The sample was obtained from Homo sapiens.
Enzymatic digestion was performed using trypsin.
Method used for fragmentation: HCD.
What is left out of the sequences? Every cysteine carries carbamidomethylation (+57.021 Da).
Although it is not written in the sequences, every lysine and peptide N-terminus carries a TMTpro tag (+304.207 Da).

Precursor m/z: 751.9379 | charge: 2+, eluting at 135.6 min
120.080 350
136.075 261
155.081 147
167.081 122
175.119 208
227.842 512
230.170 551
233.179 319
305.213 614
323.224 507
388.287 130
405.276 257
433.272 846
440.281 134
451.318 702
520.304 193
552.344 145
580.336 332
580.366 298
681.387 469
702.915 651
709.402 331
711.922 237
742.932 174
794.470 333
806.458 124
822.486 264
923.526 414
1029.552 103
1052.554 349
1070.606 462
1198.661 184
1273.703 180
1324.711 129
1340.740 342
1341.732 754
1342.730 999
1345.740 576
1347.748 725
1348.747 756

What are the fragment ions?
433.272: b_1 | 451.318: y_1 | 305.213: intact tag | 681.387: b_3 | 1070.606: y_6 | 120.080: imm F | 1052.554: b_6 | 794.470: b_4 | 580.336: b_2 | 709.402: y_3 | 580.366: y_2 | 822.486: y_4 | 405.276: a_1 | 742.932: precursor-H2O++ | 552.344: a_2

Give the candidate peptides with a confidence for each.
1) QFTLEEK: confident, 99%